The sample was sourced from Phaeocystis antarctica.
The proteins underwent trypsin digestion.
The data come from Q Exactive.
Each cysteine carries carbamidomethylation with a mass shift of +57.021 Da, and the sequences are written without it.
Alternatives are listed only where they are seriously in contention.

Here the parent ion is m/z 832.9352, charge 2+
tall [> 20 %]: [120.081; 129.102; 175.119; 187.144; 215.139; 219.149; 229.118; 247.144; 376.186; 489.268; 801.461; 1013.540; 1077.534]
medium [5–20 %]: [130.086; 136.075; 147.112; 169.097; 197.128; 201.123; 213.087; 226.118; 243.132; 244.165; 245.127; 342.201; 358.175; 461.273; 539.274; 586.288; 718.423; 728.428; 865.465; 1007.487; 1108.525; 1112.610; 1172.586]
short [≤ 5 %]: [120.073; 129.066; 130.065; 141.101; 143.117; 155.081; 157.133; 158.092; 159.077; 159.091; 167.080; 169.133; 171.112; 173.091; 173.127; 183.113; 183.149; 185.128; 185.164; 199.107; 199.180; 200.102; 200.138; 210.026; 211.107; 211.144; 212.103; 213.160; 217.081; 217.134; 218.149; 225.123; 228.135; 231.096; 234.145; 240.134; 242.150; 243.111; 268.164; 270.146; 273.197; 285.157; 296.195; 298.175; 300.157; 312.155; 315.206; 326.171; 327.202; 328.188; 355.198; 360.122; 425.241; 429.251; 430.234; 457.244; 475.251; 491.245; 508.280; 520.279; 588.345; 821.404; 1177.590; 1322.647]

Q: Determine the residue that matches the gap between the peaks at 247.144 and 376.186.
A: Gap of 129.042 observed, consistent with residue mass 129.043 for glutamate (E).

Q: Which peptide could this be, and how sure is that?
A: FVELVPDM(ox)PLAYVR
Estimated confidence: 90%

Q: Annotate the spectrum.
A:
y9-CH4SO	1013.540
b3	376.186
y9	1077.534
imm F	120.081
b2	247.144
a2	219.149
y7-CH4SO	801.461
b4	489.268
y1	175.119
int(VEL)	342.201
imm Y	136.075
y10-CH4SO	1112.610
y9^2	539.274
y6	718.423
a4	461.273
b3-H2O	358.175
y7	865.465
int(LVPD)	425.241
int(PDM(ox))	360.122
y4	508.280
int(VPD)	312.155
b5	588.345
y1-NH3	158.092